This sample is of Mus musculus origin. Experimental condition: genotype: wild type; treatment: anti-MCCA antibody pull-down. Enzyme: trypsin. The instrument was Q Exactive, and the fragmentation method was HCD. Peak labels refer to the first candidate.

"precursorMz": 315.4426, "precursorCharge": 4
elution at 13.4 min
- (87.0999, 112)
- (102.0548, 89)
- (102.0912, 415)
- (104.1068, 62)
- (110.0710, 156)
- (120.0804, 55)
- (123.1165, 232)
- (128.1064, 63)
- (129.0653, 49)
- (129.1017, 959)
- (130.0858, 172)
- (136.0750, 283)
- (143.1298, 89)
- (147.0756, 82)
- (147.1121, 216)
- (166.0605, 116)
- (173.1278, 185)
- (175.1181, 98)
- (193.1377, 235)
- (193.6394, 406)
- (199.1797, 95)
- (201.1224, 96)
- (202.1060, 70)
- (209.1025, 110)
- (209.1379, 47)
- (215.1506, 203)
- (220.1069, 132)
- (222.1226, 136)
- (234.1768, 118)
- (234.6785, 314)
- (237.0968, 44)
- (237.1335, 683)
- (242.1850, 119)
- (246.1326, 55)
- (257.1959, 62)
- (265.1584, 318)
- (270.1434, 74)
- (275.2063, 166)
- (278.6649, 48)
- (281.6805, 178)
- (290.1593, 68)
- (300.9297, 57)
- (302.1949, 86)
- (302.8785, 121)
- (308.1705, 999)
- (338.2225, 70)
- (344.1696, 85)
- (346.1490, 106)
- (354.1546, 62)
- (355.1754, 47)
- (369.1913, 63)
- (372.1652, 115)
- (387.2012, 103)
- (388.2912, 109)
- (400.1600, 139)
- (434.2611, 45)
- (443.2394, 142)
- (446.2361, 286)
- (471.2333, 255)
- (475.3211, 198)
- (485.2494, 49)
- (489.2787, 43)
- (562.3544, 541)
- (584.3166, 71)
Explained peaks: y1 +K = 147.1121, y2 +K = 275.2063, y3 +L = 388.2912, y4 +S = 475.3211, y5 +S = 562.3544, y5(2+) = 281.6805, y6(2+) +I = 338.2225, b2 +VH = 237.1335, b3 +A = 308.1705, b4 +Y = 471.2333, b5 +I = 584.3166, y1-18 = 129.1017, y1-17 = 130.0858, y2-18 = 257.1959, b3-18 = 290.1593, a2 = 209.1379, a4 = 443.2394, int. HAY = 372.1652, int. HAYI = 485.2494, imm H = 110.0710, imm Y = 136.0750
First choice: VHAYIISSLKK
How sure: secure
Precursor mass error: -2.5 ppm; Bonds covered: 9 of 10; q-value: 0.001; Neutral mass: 1257.741 Da; Residues whose order the peaks leave open: V1-H2